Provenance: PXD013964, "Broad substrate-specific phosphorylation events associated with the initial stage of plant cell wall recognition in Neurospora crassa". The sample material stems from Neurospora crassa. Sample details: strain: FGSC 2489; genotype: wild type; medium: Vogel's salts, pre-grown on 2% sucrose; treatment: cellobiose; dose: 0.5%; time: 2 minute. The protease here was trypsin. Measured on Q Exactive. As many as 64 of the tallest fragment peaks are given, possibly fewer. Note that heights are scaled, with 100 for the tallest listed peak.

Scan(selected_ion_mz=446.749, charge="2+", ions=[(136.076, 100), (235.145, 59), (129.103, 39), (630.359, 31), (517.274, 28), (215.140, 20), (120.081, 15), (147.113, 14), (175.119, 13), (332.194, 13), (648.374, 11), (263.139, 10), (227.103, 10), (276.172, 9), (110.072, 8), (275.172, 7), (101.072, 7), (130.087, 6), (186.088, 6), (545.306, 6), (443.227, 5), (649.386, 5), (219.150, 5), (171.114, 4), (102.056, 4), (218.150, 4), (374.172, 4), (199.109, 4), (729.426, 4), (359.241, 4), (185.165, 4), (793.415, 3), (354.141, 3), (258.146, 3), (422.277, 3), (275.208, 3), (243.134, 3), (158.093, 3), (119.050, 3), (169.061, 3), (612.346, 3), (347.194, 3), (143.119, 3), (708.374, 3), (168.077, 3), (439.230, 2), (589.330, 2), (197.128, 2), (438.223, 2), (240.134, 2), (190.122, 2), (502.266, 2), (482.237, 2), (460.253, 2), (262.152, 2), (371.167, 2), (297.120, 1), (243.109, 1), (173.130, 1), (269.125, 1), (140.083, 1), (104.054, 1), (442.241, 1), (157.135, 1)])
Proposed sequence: YVIGQGGAK (firm, 99%)
Formula: C40H65N11O12
Calculated mass: 891.4814 Da
Matched intensity: 66%
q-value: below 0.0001
From protein: RNA binding effector protein Scp160 (NCU03897, V5IM50)
Protein's organism: Neurospora crassa
Measured neutral mass: 891.483 Da
Order taken from the database: none
Fragment annotation: {"Imm-Q": 101.072, "y(1)-H2O": 129.103, "y(1)-NH3": 130.087, "Imm-Y": 136.076, "internal-IG-CO": 143.119, "y(1)": 147.113, "internal-GQ-CO": 158.093, "internal-IG": 171.114, "internal-GQ": 186.088, "y(2)": 218.150, "a(2)": 235.145, "internal-GQG": 243.109, "y(3)-NH3": 258.146, "b(2)": 263.139, "y(3)": 275.172, "y(4)": 332.194, "y(5)-NH3": 443.227, "y(5)": 460.253, "y(6)": 517.274, "y(7)": 630.359, "y(8)": 729.426}